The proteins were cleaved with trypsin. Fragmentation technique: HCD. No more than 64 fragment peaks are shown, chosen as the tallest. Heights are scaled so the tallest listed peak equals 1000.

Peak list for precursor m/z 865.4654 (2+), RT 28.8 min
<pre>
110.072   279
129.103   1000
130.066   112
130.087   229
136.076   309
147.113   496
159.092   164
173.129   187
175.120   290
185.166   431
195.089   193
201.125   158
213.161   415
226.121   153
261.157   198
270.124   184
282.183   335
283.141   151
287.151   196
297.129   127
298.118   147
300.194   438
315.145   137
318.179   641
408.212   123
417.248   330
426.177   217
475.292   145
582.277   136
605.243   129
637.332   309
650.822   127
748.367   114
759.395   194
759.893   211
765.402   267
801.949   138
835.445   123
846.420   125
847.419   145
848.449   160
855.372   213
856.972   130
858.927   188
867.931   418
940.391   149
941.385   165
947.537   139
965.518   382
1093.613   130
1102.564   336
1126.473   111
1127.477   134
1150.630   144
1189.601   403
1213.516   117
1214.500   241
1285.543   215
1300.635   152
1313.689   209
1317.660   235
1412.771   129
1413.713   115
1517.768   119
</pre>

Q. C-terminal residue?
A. Lysine, K.

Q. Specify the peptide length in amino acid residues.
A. Length: 16 residues.

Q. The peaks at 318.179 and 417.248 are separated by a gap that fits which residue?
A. The two peaks differ by 99.069; this matches valine (V), residue mass 99.068.

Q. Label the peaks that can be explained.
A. 147.113 -> y1; 261.157 -> y2; 318.179 -> y3; 417.248 -> y4; 637.332 -> y6; 965.518 -> y9; 1102.564 -> y10; 1189.601 -> y11; 1317.660 -> y12; 1517.768 -> y14; 759.395 -> y14++; 213.161 -> b2; 300.194 -> b3; 1093.613 -> b10; 1150.630 -> b11; 1313.689 -> b12; 1412.771 -> b13; 129.103 -> y1-H2O; 130.087 -> y1-NH3; 748.367 -> y7-NH3; 1300.635 -> y12-NH3; 650.822 -> y12-NH3++; 1413.713 -> y13-NH3; 282.183 -> b3-H2O; 947.537 -> b9-H2O; 185.166 -> a2; 173.129 -> internal-LS-CO; 201.125 -> internal-LS; 110.072 -> Imm-H; 136.076 -> Imm-Y; 759.893 -> y14++ M+1

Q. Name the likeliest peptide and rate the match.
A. VLSIQSHTVQGYVGNK (confidence 0.99)

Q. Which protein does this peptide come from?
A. pyridoxal kinase (LOC543378, A0A3B6KCS6), residues 67 to 82; number of other genes with the same peptide: 2.

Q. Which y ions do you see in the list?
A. y1, y2, y3, y4, y6, y9, y10, y11, y12 and y14.

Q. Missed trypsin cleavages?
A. None.

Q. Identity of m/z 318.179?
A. The ion observed at m/z 318.179 is y3. It represents the last 3 residues (GNK), charge 1+.